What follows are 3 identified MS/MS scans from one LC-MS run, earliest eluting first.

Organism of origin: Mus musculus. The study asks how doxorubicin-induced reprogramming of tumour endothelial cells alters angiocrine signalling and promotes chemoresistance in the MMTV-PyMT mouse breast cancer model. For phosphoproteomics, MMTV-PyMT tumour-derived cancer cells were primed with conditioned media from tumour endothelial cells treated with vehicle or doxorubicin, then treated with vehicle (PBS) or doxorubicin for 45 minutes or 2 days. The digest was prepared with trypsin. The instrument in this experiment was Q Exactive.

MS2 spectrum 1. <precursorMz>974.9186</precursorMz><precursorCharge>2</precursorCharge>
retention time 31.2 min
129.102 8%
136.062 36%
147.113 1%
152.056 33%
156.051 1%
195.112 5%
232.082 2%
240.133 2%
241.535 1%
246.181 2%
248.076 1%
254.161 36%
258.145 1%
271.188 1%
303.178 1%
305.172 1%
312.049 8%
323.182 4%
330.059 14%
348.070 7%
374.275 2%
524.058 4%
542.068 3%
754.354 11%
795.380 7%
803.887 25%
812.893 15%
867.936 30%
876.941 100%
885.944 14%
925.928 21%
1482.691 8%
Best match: RPS(ph)ES(ph)DKEEELDKVK
Confidence: 90%
Explained peaks: y1 (147.113); y2 (246.181); y3 (374.275); b2 (254.161); y1-H2O (129.102); b3-H3PO4 (323.182); prec-H3PO4 2+ (925.928)

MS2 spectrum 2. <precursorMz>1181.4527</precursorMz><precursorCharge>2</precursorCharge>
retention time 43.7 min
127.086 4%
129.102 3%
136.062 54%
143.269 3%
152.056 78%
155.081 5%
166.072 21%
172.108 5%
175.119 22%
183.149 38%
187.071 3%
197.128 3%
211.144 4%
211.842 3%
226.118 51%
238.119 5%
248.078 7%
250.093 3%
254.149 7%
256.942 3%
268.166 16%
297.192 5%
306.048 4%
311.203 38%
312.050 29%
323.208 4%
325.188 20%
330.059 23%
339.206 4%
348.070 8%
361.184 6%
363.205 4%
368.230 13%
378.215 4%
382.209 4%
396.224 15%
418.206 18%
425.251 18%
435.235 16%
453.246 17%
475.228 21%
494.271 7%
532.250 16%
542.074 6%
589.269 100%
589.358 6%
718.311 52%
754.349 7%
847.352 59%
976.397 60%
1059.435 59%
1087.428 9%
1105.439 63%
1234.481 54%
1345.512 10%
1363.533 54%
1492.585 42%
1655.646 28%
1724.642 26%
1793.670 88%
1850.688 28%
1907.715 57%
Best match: AGPLGGSS(ph)YEEEEEEEGGGGGER
Confidence: 90%
Runners-up: AGPLGGS(ph)SYEEEEEEEGGGGGER (10%)
The site of the modification is ambiguous.
Explained peaks (top candidate): y1 (175.119); y3 (361.184); y4 (418.206); y5 (475.228); y6 (532.250); y7 (589.269); y8 (718.311); y9 (847.352); y10 (976.397); y11 (1105.439); y12 (1234.481); y13 (1363.533); y14 (1492.585); y15 (1655.646); b3 (226.118); b4 (339.206); b5 (396.224); b6 (453.246); y11-H2O (1087.428); y13-H2O (1345.512); y16-H3PO4 (1724.642); b5-H2O (378.215); b6-H2O (435.235); a5 (368.230); a6 (425.251); internal-GP-CO (127.086); internal-GP (155.081); internal-PL-CO (183.149); internal-EG (187.071); internal-PL (211.144); internal-GPL (268.166); internal-GPLG (325.188)

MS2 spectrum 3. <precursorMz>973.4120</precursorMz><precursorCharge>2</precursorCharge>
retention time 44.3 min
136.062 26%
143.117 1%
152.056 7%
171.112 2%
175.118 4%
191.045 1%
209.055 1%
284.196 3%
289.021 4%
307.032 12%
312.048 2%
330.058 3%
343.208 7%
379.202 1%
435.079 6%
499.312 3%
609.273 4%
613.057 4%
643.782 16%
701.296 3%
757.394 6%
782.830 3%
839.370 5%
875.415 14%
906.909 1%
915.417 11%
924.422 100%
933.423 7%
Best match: GLLYDS(ph)SEEDEERPAR
Confidence: 90%
Runners-up: GLLYDSS(ph)EEDEERPAR (10%)
The site of the modification is ambiguous.
Explained peaks (top candidate): y1 (175.118); y3 (343.208); y4 (499.312); y6 (757.394); y10 2+ (609.273); b2 (171.112); b3 (284.196); y11-H3PO4 2+ (643.782); y12-H3PO4 2+ (701.296); y13-H3PO4 2+ (782.830); y14-H3PO4 2+ (839.370); a2 (143.117); prec-H3PO4 2+ (924.422)